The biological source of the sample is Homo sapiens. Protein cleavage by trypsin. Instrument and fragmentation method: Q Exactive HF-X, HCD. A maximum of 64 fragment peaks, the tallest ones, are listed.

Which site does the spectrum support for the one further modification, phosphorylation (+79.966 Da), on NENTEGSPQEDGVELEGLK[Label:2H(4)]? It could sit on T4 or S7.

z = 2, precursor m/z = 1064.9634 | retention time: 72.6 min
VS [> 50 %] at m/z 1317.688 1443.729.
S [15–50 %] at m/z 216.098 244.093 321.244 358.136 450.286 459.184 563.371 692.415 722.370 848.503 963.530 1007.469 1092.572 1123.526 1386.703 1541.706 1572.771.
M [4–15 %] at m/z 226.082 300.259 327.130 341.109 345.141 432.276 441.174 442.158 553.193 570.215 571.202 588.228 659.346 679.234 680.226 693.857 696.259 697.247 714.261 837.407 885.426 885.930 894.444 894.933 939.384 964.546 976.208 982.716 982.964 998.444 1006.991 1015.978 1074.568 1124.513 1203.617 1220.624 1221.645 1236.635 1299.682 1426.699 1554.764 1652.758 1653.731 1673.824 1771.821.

With the modification on S7 there is a fit to b4 at 459.184, b5 at 588.228 and y14 at 1541.706; with it on T4 there is not. The modification is located at S7, i.e. NENTEGS[Phospho]PQEDGVELEGLK[Label:2H(4)].

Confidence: 0.99
Identified fragments: {"321.244": "y3", "450.286": "y4", "563.371": "y5", "692.415": "y6", "848.503": "y8", "963.530": "y9", "1092.572": "y10", "1220.624": "y11", "1317.688": "y12", "659.346": "y12++", "1541.706": "y14", "244.093": "b2", "358.136": "b3", "459.184": "b4", "588.228": "b5", "432.276": "y4-H2O", "1074.568": "y10-H2O", "1299.682": "y12-H2O", "1386.703": "y13-H3PO4", "693.857": "y13-H3PO4++", "1443.729": "y14-H3PO4", "722.370": "y14-H3PO4++", "1572.771": "y15-H3PO4", "1653.731": "y15-NH3", "1673.824": "y16-H3PO4", "837.407": "y16-H3PO4++", "226.082": "b2-H2O", "341.109": "b3-NH3", "441.174": "b4-H2O", "442.158": "b4-NH3", "570.215": "b5-H2O", "571.202": "b5-NH3", "939.384": "b9-H3PO4", "216.098": "a2", "1015.978": "precursor-H3PO4++", "327.130": "internal ENT-H2O", "345.141": "internal ENT"}